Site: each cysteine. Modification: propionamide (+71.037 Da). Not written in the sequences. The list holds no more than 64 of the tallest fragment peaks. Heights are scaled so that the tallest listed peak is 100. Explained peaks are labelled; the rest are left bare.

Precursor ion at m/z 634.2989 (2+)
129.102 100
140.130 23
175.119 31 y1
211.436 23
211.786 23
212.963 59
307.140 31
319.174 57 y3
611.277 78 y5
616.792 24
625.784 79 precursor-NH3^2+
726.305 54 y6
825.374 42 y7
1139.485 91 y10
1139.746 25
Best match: KGQEVDYEGSR
Reliability: very high
Mods: none
Chemical formula: C52H82N16O21
Intensity explained: 59%
Backbone bonds with an ion: 6 of 10
Organism: Bos taurus
Neutral mass: 1266.583 Da

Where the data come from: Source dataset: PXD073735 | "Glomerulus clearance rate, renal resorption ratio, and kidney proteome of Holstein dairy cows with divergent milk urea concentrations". Biological source: Bos taurus. Sample details: strain: German Holstein; material: kidney cortex and medulla; medium: total mixed ration, 15% crude protein. For digestion, trypsin was used. Mass spectrometer: Q Exactive HF.